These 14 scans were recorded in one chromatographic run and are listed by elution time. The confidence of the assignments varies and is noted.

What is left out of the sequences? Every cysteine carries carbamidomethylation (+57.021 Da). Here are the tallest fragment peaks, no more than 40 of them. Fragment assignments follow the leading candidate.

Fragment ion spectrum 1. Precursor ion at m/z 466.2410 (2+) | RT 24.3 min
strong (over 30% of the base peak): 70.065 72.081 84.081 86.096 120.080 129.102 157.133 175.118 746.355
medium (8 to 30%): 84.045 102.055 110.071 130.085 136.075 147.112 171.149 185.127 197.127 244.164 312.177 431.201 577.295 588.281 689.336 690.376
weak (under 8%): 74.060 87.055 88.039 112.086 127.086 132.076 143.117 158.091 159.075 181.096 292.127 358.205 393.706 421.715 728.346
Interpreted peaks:
y1+ +R 175.12
y2+ +H 312.18
y4+ +FE 588.28
y5+ +T 689.34
y6+ +G 746.36
b2+ +AI 185.13
y1-NH3+ 158.09
y6-H2O+ 728.35
y7-NH3++ 421.72
a2+ 157.13
int(GT) 159.08
T immonium 74.06
E-H2O immonium 84.05
L/I immonium 86.10
E immonium 102.06
H immonium 110.07
R-NH3 immonium 112.09
F immonium 120.08
Hits:
1. AIGTFEHR with an M+1 precursor	90%
Elemental formula: C41H63N13O12
Explained intensity: 53%
Cleavages seen: 5 of 7
Protein match: Thioredoxin domain-containing protein (MEDL_39395, A0A8S3T5W7)
Species: Mytilus edulis

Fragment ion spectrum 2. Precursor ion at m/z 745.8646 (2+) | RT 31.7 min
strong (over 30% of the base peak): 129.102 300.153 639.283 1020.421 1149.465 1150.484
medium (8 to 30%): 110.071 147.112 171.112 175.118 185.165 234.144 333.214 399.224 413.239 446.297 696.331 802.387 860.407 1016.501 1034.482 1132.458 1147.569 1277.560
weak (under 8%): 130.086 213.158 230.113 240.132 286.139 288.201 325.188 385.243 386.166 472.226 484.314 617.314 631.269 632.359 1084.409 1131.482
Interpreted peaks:
y1+ +R 175.12
y4+ +QWQ 617.31
y6+ +NE 860.41
y7+ +C 1020.42
y8+ +E 1149.47
y9+ +K 1277.56
y9++ 639.28
b2+ +VI 213.16
y3-NH3+ 472.23
a2+ 185.17
Hits:
1. VIKECNEQWQR with an M+1 precursor	99%
Elemental formula: C63H100N20O20S
Explained intensity: 36%
Cleavages seen: 6 of 10
Protein match: Inorganic pyrophosphatase (MEDL_43869, A0A8S3TC42)
Species: Mytilus edulis

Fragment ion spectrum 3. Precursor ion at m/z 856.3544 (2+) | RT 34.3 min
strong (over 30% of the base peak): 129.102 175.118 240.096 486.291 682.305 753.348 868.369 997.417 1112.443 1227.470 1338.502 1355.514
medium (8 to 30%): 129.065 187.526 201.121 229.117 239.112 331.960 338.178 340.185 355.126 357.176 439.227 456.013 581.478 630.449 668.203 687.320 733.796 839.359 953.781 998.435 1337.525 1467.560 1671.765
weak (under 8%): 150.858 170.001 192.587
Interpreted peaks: none
Hits: unassigned

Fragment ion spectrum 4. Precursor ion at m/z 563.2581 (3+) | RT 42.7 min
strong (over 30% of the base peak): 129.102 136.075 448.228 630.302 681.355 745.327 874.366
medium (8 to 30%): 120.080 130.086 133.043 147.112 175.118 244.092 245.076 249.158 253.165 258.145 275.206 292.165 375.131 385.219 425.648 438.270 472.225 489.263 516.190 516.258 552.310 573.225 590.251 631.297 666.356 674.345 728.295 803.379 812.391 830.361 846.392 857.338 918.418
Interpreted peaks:
y1+ +K 147.11
y2+ +K 275.21
y3+ +Y 438.27
y4+ +N 552.31
y5+ +E 681.36
y6+ +M 812.39
b3+ +LRD 385.22
b4+ +M 516.26
b5+ +N 630.30
b6+ +D 745.33
b7+ +E 874.37
y1-H2O+ 129.10
y1-NH3+ 130.09
b2-NH3+ 253.17
b6-NH3+ 728.30
b7-NH3+ 857.34
int(EN) 244.09
int(DE) 245.08
int(YK) 292.17
int(MEN) 375.13
Y immonium 136.08
Hits:
1. LRDMNDEMENYKK with an M+2 precursor	99%
Elemental formula: C69H112N20O25S2
Explained intensity: 65%
Cleavages seen: 10 of 12
Protein match: RDX (MEDL_36806, A0A8S3T3C9)
Species: Mytilus edulis

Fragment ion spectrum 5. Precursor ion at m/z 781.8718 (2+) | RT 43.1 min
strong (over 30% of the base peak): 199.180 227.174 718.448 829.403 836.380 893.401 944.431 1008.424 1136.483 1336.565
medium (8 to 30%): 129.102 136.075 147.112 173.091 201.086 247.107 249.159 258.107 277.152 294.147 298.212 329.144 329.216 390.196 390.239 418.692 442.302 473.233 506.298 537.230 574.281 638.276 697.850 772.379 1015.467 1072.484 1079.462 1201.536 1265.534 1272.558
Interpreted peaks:
y1+ +K 147.11
y4+ +GAD 390.20
y5+ +M[Oxidation] 537.23
y6+ +T 638.28
y8+ +PT 836.38
y8++ 418.69
y9+ +G 893.40
y10+ +N[Deamidated] 1008.42
y11+ +A 1079.46
y12+ +G 1136.48
y13+ +E 1265.53
y14+ +A 1336.57
b2+ +II 227.17
b3+ +A 298.21
y1-H2O+ 129.10
y5-CH4SO+ 473.23
y6-CH4SO+ 574.28
y8-CH4SO+ 772.38
y9-CH4SO+ 829.40
y10-CH4SO+ 944.43
y11-CH4SO+ 1015.47
y12-CH4SO+ 1072.48
y14-CH4SO+ 1272.56
a2+ 199.18
int(AE-CO) 173.09
int(AE) 201.09
int(AEG) 258.11
int(AEGA) 329.14
Hits:
1. IIAEGAN[Deamidated]GPTTM[Oxidation]GADK	99%
Elemental formula: C64H107N17O26S
Explained intensity: 79%
Cleavages seen: 11 of 15
Protein match: glutamate dehydrogenase [NAD(P)(+)] (MEDL_31120, A0A8S3SAR2)
Species: Mytilus edulis

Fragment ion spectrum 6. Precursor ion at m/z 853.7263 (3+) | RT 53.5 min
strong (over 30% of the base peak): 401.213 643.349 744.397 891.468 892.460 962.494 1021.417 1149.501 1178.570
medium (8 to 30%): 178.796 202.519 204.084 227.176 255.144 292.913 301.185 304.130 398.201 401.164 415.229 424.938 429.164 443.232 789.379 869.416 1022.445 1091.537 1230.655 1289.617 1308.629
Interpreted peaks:
y3+ +PER 401.21
y5+ +NK 643.35
y6+ +T 744.40
y7+ +F 891.47
y8+ +A 962.49
y9+ +E 1091.54
y10+ +S 1178.57
b9+ 1021.42
b10+ +Q 1149.50
y11-H2O+ 1289.62
b3-H2O+ 304.13
Hits:
1. ASYVNHGYEQTESEAFTNKPER with an M+2 precursor	90%
Elemental formula: C110H161N31O40
Explained intensity: 64%
Cleavages seen: 9 of 21
Protein match: Uncharacterized protein (MEDL_67602, A0A8S3VHP3)
Species: Mytilus edulis

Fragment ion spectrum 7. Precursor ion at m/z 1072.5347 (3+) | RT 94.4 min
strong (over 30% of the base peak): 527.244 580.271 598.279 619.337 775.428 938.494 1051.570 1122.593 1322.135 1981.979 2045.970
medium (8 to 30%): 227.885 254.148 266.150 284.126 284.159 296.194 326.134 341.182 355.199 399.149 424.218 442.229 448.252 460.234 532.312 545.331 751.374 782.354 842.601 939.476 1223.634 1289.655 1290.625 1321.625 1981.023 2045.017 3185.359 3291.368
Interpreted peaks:
y5+ 532.31
y6+ +S 619.34
y8+ +GV 775.43
y9+ +Y 938.49
y10+ +L 1051.57
y19+ 2045.02
y25++ 1321.63
b5+ 460.23
b3-H2O+ 284.16
b4-H2O+ 355.20
b5-H2O+ 442.23
int(PADD) 399.15
int(PADDK) 527.24
int(PADDKA) 598.28
y25++ isotope 1322.14
Hits:
1. LTSASLPADDKAPSPETM[Oxidation]YTALYGVSSGQLK with an M+1 precursor	90%
Elemental formula: C140H224N34O50S
Explained intensity: 56%
Cleavages seen: 8 of 30
Protein match: Armadillo repeat-containing domain-containing protein (MEDL_34993, A0A8S3SIK3)
Species: Mytilus edulis

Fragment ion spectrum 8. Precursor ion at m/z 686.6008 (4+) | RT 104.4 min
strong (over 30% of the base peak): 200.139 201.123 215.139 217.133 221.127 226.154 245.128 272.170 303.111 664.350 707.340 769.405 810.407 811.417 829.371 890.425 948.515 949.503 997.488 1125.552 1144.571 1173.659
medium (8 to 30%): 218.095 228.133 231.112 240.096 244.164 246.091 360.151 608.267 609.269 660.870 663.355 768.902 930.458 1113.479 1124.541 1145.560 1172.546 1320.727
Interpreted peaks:
y8+ 948.52
y10+ +PK 1173.66
y11+ +F 1320.73
y11++ 660.87
y13++ +TD 768.90
b5+ 608.27
b6+ +V 707.34
b2-H2O+ 231.11
a2+ 221.13
b5+ isotope 609.27
y13++ isotope 769.41
Hits:
1. FTDPFVQQELTDFPKPYKVEQGK with an M+2 precursor	85%
2. something unlisted	15%
Elemental formula: C128H189N29O38
Explained intensity: 25%
Cleavages seen: 6 of 22
Protein match: HSPA4 (MEDL_61078, A0A8S3UTD7)
Species: Mytilus edulis

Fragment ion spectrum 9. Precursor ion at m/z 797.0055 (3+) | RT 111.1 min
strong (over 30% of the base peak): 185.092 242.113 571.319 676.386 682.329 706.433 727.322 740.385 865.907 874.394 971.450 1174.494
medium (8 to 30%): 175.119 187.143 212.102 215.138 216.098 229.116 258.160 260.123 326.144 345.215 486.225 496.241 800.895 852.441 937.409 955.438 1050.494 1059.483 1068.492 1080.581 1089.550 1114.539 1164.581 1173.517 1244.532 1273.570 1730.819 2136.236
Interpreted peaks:
y4+ 496.24
y7+ +GSS 727.32
y8+ +F 874.39
y9+ +P 971.45
y9++ 486.23
y11+ +DS 1173.52
y12+ +A 1244.53
a3+ 260.12
Hits:
1. TADSNYETNFADSPFGSSFSDK with an M+2 precursor	85%
2. something unlisted	15%
Elemental formula: C103H143N25O41
Explained intensity: 23%
Cleavages seen: 6 of 21

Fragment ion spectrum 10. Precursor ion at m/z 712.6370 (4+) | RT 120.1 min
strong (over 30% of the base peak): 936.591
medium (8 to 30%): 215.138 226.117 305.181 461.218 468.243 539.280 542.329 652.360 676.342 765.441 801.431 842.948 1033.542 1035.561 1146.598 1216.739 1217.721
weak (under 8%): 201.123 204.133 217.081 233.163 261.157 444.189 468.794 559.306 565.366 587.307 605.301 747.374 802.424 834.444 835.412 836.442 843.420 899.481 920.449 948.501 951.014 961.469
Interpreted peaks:
y2+ +GK 204.13
y3+ +T 305.18
y4+ +Y 468.24
y5+ +A 539.28
y6+ +I 652.36
y7+ +L 765.44
y11+ 1216.74
y15++ 842.95
y16++ +I 899.48
b2+ +TI 215.14
b5+ +TKD 559.31
b7+ +EL 801.43
b8+ +F 948.50
b13++ 747.37
int(PQ) 226.12
int(LF-CO) 233.16
int(LF) 261.16
int(PQIIL) 565.37
Hits:
1. TITKDELFTIEDSHPQIILIAYTGK with an M+1 precursor	99%
Elemental formula: C130H208N30O41
Explained intensity: 43%
Cleavages seen: 14 of 24
Protein match: Fascin (MEDL_43946, A0A8S3TBM3)
Species: Mytilus edulis

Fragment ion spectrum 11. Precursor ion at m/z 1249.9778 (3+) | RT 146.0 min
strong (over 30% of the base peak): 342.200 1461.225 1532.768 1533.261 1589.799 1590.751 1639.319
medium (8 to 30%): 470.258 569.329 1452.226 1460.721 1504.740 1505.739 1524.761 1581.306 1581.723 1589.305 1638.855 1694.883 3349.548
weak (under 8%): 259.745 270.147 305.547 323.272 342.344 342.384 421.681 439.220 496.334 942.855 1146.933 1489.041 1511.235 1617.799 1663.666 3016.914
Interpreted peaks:
y26++ 1461.23
y27++ +S 1504.74
y28++ +G 1533.26
y29++ +I 1589.80
y30++ +V 1639.32
b3+ +DLL 342.20
b4+ +Q 470.26
b5+ +V 569.33
y26-H2O++ 1452.23
y28-NH3++ 1524.76
y29-NH3++ 1581.31
int(PAT) 270.15
Hits:
1. DLLQVIGSPATLEQ[Deamidated]ICEEIGPHPTAAIESTPFRR with an M+1 precursor	60%
2. something unlisted	40%

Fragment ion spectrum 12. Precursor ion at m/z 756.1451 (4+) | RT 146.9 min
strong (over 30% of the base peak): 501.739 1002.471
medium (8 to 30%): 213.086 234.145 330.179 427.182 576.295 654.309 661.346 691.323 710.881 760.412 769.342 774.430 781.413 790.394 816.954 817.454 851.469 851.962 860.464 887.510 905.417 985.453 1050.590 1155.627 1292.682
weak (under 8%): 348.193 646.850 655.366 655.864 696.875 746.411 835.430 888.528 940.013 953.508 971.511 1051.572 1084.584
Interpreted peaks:
y2+ +SK 234.15
y5+ +NLD 576.30
y6+ +D 691.32
y7+ +V 790.39
y8+ +D 905.42
y9+ +P 1002.47
y9++ 501.74
b9+ 971.51
b11+ +IA 1155.63
b12+ +H 1292.68
b12++ 646.85
b13++ +Q 710.88
b14++ +V 760.41
b15++ +L 816.95
b16++ +S 860.46
b17++ +W 953.51
y9-NH3+ 985.45
b16-H2O++ 851.47
b16-NH3++ 851.96
int(PD) 213.09
int(PDVD) 427.18
int(PDVDNL) 654.31
b15++ isotope 817.45
Hits:
1. KISSLNAQEIAHQVLSWLPDVDNLDSK with an M+1 precursor	99%
Elemental formula: C133H214N36O44
Explained intensity: 75%
Cleavages seen: 14 of 26

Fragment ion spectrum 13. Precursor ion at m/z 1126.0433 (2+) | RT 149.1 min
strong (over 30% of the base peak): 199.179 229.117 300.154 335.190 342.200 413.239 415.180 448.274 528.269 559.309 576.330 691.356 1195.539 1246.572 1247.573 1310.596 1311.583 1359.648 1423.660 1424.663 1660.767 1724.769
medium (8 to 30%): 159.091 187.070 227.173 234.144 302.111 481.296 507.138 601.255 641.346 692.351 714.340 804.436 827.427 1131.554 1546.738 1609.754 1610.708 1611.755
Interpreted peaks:
y2+ +SK 234.14
y3+ +T 335.19
y4+ +I 448.27
y5+ +Q 576.33
y6+ +D 691.36
y7+ +L 804.44
y10+ +DEM[Oxidation] 1195.54
y11+ +D 1310.60
y12+ +L 1423.66
y13+ +W 1609.75
y14+ +D 1724.77
b2+ +LI 227.17
b3+ +D 342.20
b4+ +A 413.24
b6+ +LD 641.35
b7+ +W 827.43
y5-NH3+ 559.31
y10-CH4SO+ 1131.55
y11-CH4SO+ 1246.57
y12-CH4SO+ 1359.65
y14-CH4SO+ 1660.77
a2+ 199.18
int(DA) 187.07
int(ID) 229.12
int(IDA) 300.15
int(DW) 302.11
int(DALD) 415.18
int(DDEM[Oxidation]) 507.14
W immonium 159.09
y11-CH4SO+ isotope 1247.57
y12+ isotope 1424.66
Hits:
1. LIDALDWLDDEM[Oxidation]LDQITSK with an M+1 precursor	99%
Elemental formula: C98H156N22O36S
Explained intensity: 86%
Cleavages seen: 14 of 18
Protein match: Fatty acyl-CoA reductase (MEDL_39053, A0A8S3T3I4)
Species: Mytilus edulis

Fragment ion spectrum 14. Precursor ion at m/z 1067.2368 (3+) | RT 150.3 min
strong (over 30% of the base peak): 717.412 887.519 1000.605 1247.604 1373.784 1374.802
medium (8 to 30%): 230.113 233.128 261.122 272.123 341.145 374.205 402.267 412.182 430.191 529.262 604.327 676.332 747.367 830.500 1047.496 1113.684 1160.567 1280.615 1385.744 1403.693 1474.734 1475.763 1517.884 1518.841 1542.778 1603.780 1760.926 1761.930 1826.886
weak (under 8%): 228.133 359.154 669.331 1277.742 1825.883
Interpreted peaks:
y4+ 402.27
y6+ +SD 604.33
y7+ +I 717.41
y8+ +L 830.50
y9+ +G 887.52
y10+ +I 1000.61
y11+ +L 1113.68
y13+ +PY 1373.78
y15+ +GS 1517.88
y18+ +GDA 1760.93
b3+ +SAA 230.11
b4+ +E 359.15
b5+ +A 430.19
b6+ +V 529.26
b19+ 1825.88
b4-H2O+ 341.15
b5-H2O+ 412.18
int(VQ) 228.13
int(PY-CO) 233.13
int(PY) 261.12
int(AAE) 272.12
int(PYL) 374.21
y18+ isotope 1761.93
b19+ isotope 1826.89
Hits:
1. SAAEAVQILM[Oxidation]SHALGDAGSPYLIGLISDALAK with an M+1 precursor	85%
2. something unlisted	15%
Elemental formula: C141H232N36O46S
Explained intensity: 68%
Cleavages seen: 14 of 31

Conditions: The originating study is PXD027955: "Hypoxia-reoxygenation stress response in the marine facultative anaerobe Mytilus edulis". Sampled organism(s): Mytilus edulis. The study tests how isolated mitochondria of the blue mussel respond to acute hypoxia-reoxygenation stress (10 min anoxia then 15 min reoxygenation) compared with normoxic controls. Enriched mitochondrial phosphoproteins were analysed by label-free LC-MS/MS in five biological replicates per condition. Sample details: material: digestive gland mitochondria; extract: phosphoprotein enrichment; treatment: hypoxia-reoxygenation (10 min anoxia, 15 min reoxygenation). The digesting enzyme was trypsin. Run on Q Exactive.